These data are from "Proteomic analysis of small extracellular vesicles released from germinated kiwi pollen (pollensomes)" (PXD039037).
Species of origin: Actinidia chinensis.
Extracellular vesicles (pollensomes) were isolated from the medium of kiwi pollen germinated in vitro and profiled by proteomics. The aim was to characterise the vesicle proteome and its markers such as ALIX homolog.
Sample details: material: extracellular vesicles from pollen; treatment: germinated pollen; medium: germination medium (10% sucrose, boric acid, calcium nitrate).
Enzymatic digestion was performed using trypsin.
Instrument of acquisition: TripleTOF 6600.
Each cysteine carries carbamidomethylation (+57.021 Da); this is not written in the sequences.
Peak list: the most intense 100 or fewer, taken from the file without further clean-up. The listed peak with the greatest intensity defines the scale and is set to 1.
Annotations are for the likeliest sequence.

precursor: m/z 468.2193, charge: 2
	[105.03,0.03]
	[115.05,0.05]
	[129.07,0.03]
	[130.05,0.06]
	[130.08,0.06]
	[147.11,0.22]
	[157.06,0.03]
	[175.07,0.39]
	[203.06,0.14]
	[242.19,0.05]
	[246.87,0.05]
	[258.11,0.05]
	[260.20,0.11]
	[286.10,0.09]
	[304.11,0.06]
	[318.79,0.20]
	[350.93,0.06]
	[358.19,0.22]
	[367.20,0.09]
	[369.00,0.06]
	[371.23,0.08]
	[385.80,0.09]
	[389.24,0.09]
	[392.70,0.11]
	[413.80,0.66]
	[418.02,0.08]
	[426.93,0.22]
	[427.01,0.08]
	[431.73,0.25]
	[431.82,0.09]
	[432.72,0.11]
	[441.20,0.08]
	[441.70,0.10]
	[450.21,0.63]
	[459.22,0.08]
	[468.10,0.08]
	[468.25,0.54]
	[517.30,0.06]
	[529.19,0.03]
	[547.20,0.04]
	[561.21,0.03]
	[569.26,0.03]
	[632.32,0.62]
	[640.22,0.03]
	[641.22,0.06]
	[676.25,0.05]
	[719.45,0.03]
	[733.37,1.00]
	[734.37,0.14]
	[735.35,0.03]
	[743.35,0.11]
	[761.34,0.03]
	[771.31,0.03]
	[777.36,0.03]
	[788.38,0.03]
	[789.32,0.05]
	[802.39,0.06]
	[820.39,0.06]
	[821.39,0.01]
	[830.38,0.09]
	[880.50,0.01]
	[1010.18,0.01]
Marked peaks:
mz,ion
147.11,y1+
260.20,y2+
389.24,y3+
517.30,y4+
632.32,y5+
733.37,y6+
820.39,y7+
203.06,b2+
304.11,b3+
547.20,b5+
676.25,b6+
789.32,b7+
130.08,y1-NH3+
371.23,y3-H2O+
358.19,y6-H2O++
802.39,y7-H2O+
286.10,b3-H2O+
529.19,b5-H2O+
771.31,b7-H2O+
175.07,a2+
459.22,parent-H2O++
258.11,internal-QE
734.37,y6+ iso1
821.39,y7+ iso1
Matches:
- DSTDQEIK - 99%
Modifications: none | Molecular formula: C37H62N10O18 | Matched intensity: 46% | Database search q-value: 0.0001 | Precursor neutral mass: 934.424 Da | Order not fixed by the main ion series: none